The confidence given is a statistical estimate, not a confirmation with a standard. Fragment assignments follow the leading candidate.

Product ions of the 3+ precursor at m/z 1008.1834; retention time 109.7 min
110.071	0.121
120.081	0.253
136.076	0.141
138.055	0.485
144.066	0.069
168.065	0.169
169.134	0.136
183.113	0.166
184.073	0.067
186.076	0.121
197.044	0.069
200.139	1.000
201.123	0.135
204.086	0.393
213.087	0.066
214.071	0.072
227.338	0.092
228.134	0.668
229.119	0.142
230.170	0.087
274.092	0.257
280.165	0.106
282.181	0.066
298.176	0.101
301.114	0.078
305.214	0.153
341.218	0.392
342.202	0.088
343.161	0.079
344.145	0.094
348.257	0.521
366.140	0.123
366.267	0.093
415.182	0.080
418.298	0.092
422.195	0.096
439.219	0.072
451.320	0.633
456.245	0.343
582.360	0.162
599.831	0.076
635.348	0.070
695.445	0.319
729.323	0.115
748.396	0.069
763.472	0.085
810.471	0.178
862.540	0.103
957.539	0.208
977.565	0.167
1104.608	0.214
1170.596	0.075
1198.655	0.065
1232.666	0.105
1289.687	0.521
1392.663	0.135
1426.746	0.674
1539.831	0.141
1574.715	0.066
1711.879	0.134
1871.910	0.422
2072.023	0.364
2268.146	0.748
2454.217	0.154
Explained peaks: {"110.071": "imm. H", "120.081": "imm. F", "183.113": "internal VT-H2O", "200.139": "a2", "201.123": "internal VT", "228.134": "b2", "229.119": "internal LD", "280.165": "internal PVT-H2O", "298.176": "internal PVT", "305.214": "intact tag", "341.218": "b3", "342.202": "internal LLD", "344.145": "internal DID", "415.182": "internal DIDA", "439.219": "b4-NH3", "451.320": "y1", "456.245": "b4", "582.360": "y2", "695.445": "y3", "810.471": "y4", "957.539": "y5", "1104.608": "y6", "1232.666": "y7", "1289.687": "y8", "1426.746": "y9", "1539.831": "y10", "1711.879": "y12", "1871.910": "y13", "2072.023": "y15", "2268.146": "y17", "2454.217": "y19"}
Proposed peptide: NLLDIDAPVTVC(+57.02)GDIHGQFFDLMK(+304.21)
Match confidence: 0.99
PTMs: carbamidomethylation on C12 and a TMTpro tag on K24; Calculated mass: 3021.5265 Da; Precursor error: +0.6 ppm; Source protein: Protein phosphatase 3 catalytic subunit alpha (Ppp3ca, P63329); Location: 77-100

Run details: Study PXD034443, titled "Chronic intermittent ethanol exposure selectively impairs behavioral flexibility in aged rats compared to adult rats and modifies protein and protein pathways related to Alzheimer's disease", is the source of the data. Species sampled: Rattus norvegicus. Conditions of this sample: material: hippocampus; time: young adult (8 weeks old at start); tmt mix: ethanol gavage and water gavage rats; fraction: 24. Cleavage enzyme: trypsin. Data acquired on Q Exactive HF.